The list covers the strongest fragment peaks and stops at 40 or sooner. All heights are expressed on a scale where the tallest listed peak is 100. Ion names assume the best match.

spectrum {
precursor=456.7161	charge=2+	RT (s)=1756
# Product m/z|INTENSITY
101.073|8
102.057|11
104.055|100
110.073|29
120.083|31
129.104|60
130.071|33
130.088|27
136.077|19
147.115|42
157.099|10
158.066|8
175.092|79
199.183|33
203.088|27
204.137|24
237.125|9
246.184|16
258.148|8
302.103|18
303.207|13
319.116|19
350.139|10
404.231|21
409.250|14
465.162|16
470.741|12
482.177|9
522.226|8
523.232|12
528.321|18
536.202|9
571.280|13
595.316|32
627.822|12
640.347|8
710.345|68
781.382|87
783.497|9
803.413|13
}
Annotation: y1 +K = 147.115, y2 +V = 246.184, y3 +Y = 409.250, y5 +GE = 595.316, y6 +D = 710.345, y7 +A = 781.382, b2 +MA = 203.088, y1-H2O = 129.104, y1-NH3 = 130.088, a2 = 175.092, internal DGE = 302.103, internal GEY = 350.139, imm. E = 102.057, imm. M = 104.055, imm. Y = 136.077
Assignment: MADGEYVK (0.99)
Chemical formula: C39H61N9O14S
Calculated mass: 911.4059 Da
Precursor mass error: +12.9 ppm
Cleavages seen: 6 of 7
Order taken from the database: G4-E5

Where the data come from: Conditions of this sample: material: bacterial cells; medium: meat simulation medium; time: exponential growth phase. The peptides result from digestion with trypsin. Instrument = Q Exactive HF-X; fragmentation = HCD.